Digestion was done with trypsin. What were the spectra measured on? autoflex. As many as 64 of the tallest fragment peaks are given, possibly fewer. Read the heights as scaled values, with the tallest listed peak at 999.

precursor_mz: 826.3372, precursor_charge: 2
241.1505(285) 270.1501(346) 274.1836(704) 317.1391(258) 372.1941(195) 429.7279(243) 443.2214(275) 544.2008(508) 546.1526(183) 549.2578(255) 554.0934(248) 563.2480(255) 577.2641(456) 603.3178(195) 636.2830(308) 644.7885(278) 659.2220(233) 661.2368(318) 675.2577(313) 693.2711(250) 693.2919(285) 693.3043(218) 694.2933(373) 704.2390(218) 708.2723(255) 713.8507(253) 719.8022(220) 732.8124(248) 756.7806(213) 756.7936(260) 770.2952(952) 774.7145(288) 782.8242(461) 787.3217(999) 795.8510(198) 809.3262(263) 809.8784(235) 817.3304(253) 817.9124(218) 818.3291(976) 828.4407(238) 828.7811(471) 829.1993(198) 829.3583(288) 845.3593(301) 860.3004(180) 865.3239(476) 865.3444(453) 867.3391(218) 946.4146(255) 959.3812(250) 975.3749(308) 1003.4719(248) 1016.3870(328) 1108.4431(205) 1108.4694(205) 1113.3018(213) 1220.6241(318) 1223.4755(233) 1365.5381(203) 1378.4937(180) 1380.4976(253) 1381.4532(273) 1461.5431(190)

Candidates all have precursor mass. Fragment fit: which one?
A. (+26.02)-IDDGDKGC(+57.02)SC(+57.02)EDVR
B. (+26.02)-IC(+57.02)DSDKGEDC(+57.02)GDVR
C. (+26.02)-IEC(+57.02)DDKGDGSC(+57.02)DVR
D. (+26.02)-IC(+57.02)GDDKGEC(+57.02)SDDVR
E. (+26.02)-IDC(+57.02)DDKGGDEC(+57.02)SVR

C
Matches (b and y ions) = 3 for A, 3 for B, 13 for C, 3 for D and 3 for E.

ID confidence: probable
Identified fragments: 241.1505 a2, 274.1836 y2, 372.1941 y3-NH3, 544.2008 b4, 636.2830 y5, 659.2220 b5, 693.3043 y6, 756.7936 y13++, 770.2952 b6-NH3, 787.3217 b6, 817.3304 prec-H2O++, 865.3444 y8, 959.3812 b8, 1016.3870 b9, 1108.4694 y10, 1223.4755 y11, 1365.5381 y12-H2O, 1378.4937 b12